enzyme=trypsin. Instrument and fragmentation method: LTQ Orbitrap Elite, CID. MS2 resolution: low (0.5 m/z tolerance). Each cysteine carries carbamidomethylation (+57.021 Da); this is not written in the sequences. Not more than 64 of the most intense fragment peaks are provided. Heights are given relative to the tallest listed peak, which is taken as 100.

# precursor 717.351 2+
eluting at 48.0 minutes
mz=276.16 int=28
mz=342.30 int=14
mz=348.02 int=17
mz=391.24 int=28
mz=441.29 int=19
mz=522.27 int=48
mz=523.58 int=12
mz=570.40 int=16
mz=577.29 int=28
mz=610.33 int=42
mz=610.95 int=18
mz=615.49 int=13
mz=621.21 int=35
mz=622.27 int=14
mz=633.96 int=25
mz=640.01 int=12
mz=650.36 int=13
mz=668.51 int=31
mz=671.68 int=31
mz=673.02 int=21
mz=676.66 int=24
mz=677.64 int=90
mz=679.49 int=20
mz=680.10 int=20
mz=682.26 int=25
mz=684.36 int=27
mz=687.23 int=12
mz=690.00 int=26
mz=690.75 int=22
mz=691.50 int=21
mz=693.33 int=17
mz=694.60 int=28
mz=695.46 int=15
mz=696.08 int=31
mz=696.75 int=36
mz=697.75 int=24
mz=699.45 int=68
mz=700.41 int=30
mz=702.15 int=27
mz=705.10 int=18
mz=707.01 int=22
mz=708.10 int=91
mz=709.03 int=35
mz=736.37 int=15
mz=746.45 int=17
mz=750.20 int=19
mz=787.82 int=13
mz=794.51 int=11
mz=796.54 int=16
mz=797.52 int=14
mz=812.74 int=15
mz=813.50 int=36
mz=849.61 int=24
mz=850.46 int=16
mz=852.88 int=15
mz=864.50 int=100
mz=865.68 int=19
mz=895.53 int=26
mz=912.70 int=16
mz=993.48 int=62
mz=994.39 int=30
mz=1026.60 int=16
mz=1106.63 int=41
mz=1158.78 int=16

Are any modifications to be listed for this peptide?
The answer is no.

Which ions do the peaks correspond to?
y2 +TR at 276.16; y3 +D at 391.24; y4 +M at 522.27; y5 +V at 621.21; y6 +E at 750.20; y7 +N at 864.50; y8 +E at 993.48; y9 +L at 1106.63; y10 2+ +I at 610.33; b4 at 441.29; b5 +E at 570.40; b6 +N at 684.36; b7 +E at 813.50; b8 +V at 912.70; b8-NH3 at 895.53; b9-NH3 at 1026.60; p-H2O 2+ at 708.10; y5 iso1 at 622.27; y7 iso1 at 865.68; y8 iso1 at 994.39

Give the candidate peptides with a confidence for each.
VDILENEVMDTR [99%]

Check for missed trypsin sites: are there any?
It has none.

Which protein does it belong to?
Glutathione S-transferase (A0A8C0SMQ6), residues 182 to 193 (shared; other genes: 5).